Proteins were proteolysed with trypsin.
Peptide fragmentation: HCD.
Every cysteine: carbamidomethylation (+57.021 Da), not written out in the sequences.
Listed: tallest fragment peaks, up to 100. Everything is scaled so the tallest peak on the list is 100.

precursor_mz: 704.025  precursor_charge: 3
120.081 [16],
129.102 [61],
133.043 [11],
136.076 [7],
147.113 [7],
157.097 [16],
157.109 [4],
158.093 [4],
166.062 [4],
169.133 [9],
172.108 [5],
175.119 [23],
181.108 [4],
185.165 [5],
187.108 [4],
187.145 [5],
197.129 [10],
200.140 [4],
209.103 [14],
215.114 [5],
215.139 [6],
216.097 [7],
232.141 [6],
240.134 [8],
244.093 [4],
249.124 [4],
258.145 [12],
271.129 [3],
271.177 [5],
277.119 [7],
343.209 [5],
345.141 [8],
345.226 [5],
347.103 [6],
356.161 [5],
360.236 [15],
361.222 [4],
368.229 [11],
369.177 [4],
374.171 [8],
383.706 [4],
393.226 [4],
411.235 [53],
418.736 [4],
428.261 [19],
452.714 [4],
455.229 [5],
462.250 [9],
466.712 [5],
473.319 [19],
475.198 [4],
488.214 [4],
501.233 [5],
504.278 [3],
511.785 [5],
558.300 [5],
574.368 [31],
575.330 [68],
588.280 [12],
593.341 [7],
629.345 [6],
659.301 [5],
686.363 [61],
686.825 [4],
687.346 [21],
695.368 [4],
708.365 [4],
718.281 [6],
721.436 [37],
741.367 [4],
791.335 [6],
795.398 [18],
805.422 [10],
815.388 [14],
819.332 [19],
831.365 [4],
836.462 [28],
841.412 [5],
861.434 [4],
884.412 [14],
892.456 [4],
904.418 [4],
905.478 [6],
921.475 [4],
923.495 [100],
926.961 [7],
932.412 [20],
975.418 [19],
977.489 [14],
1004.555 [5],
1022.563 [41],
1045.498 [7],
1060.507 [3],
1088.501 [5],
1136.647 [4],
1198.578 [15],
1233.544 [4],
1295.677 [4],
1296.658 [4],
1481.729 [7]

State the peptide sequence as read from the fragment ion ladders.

Precursor at m/z 704.025 and 3+, hence neutral mass 2109.053 Da.

y ions: C-terminus first, starting mass water plus a proton (19.018):
y1 147.113: +128.095 = K
y3 360.236: +213.123 = a gap consistent with G + R, or N + V
y4 473.319: +113.083 = L/I
y5 574.368: +101.049 = T
y6 721.436: +147.068 = F
y7 836.462: +115.026 = D
y8 923.495: +87.033 = S
y9 1022.563: +99.068 = V
y11 1295.677: +273.114 = a gap consistent with C(+57.02) + L/I, or S + W
y13 1481.729: +186.052 = a gap consistent with A + D, or E + G
Difference between MH+ and the last y ion: 628.33 = a stretch of undetermined residues

b ladder (N-terminus first), start = proton (1.007):
b? 157.097: +156.090 = a gap consistent with R, or G + V
b? 258.145: +101.048 = T
b? 501.233: +243.088 = a gap consistent with D + Q, or E + N, or G + W
b? 815.388: +314.155 = a gap consistent with K + W, or Q + W
b? 975.418: +160.030 = C(+57.02)
b? 1088.501: +113.083 = L/I

b 501.233 plus y 1481.729 differs from the neutral mass plus two protons by 128.11 = K

Reading, N- to C-terminus: [156.090 Da]T[243.088 Da]K[186.052 Da]CLVSDFTL[213.123 Da]K (unresolved stretches are given as masses). Leu and Ile weigh the same, so both are written L.

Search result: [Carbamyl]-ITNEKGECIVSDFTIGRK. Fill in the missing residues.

156.090 = [Carbamyl]-I (calculated 156.090)
243.088 = NE (calculated 243.086)
186.052 = GE (calculated 186.064)
213.123 = GR (calculated 213.123)
Calculated mass 2109.052 Da; observed 2109.053 Da.

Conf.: 99%
What each peak is:
147.113  y1
360.236  y3
473.319  y4
574.368  y5
721.436  y6
361.222  y6(2+)
836.462  y7
418.736  y7(2+)
923.495  y8
462.250  y8(2+)
1022.563  y9
511.785  y9(2+)
1295.677  y11
1481.729  y13
805.422  y14(2+)
926.961  y16(2+)
977.489  y17(2+)
157.097  b1
258.145  b2
501.233  b4
815.388  b7
975.418  b8
488.214  b8(2+)
1088.501  b9
343.209  y3-NH3
172.108  y3-NH3(2+)
905.478  y8-H2O
1004.555  y9-H2O
861.434  y15-NH3(2+)
240.134  b2-H2O
129.102  a1
1060.507  a9
187.108  VS internal
187.145  TI-CO internal
197.129  TI-H2O internal
215.139  TI internal
216.097  TN internal
244.093  NE internal
249.124  FT internal
345.141  TNE internal
347.103  GEC internal
428.261  TIGR internal
475.198  KGEC internal
120.081  F immonium
133.043  C(cam) immonium